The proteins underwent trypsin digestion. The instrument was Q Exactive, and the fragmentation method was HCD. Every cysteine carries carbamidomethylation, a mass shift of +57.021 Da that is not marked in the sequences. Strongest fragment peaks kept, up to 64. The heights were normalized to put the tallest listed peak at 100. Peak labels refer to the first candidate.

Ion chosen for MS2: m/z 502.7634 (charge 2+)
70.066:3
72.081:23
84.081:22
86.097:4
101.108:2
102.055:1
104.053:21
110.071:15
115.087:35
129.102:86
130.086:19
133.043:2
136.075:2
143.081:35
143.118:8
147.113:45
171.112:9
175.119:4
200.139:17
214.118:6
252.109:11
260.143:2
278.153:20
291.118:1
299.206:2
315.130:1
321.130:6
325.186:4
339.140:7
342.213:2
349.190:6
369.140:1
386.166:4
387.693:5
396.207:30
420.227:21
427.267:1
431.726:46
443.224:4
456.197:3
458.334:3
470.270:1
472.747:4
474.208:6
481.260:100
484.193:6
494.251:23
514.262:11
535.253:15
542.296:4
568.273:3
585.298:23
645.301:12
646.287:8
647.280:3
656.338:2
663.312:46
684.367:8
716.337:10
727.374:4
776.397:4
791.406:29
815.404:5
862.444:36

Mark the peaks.
129.10 is y_1-H2O | 431.73 is y_8 2+ | 663.31 is y_6 | 147.11 is y_1 | 862.44 is y_8 | 115.09 is a_1 | 143.08 is b_1 | 396.21 is y_7 2+ | 791.41 is y_7 | 72.08 is V immonium | 585.30 is b_5 | 494.25 is precursor-NH3 2+ | 84.08 is K-NH3 immonium | 104.05 is M immonium | 420.23 is y_4 | 278.15 is y_2 | 130.09 is y_1-NH3 | 200.14 is internal AK | 535.25 is y_5 | 645.30 is y_6-H2O | 646.29 is y_6-NH3 | 349.19 is y_3 | 214.12 is b_2 | 387.69 is y_7-NH3 2+ | 727.37 is b_7 | 443.22 is internal AKQD | 386.17 is internal QDAA | 325.19 is b_3-NH3 | 568.27 is b_5-NH3 | 342.21 is b_3 | 656.34 is b_6 | 260.14 is y_2-H2O | 101.11 is K immonium | 470.27 is b_4 | 315.13 is internal QDA

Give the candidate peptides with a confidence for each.
[Carbamyl]-VAKQDAAMK - probable

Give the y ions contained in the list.
y1, y2, y3, y4, y5, y6, y7 and y8.

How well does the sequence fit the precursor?
Theory gives m/z 502.7633; the error is then +0.2 ppm.